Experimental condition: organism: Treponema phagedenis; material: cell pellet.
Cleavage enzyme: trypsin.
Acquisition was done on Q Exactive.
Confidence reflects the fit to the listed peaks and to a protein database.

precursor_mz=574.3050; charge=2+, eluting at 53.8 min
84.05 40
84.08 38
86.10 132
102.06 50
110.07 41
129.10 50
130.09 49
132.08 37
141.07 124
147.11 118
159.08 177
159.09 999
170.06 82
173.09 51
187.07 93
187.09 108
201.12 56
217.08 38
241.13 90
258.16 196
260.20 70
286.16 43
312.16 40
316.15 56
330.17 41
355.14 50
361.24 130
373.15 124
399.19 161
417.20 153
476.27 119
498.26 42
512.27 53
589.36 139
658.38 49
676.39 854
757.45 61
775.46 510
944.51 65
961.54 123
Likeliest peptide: GEWVSLDTIK
P(correct): 0.99
PTMs: none
Molecular formula: C52H82N12O17
Explained intensity: 86%
Cleavages seen: 8 of 9
Neutral mass: 1146.595 Da
Order not shown by the fragments: G1-E2
Peaks accounted for:
84.05 40 E-H2O immonium
84.08 38 K-NH3 immonium
86.10 132 L/I immonium
102.06 50 E immonium
110.07 41 n/a
129.10 50 y1-H2O
130.09 49 y1-NH3
132.08 37 n/a
141.07 124 n/a
147.11 118 y1
159.08 177 a2
159.09 999 W immonium
170.06 82 n/a
173.09 51 n/a
187.07 93 b2
187.09 108 n/a
201.12 56 int. SL
217.08 38 int. DT
241.13 90 n/a
258.16 196 int. WV-CO
260.20 70 y2
286.16 43 int. WV
312.16 40 int. LDT-H2O
316.15 56 int. SLD
330.17 41 int. LDT
355.14 50 b3-H2O
361.24 130 y3
373.15 124 b3
399.19 161 n/a
417.20 153 int. SLDT
476.27 119 y4
498.26 42 n/a
512.27 53 n/a
589.36 139 y5
658.38 49 y6-H2O
676.39 854 y6
757.45 61 y7-H2O
775.46 510 y7
944.51 65 y8-NH3
961.54 123 y8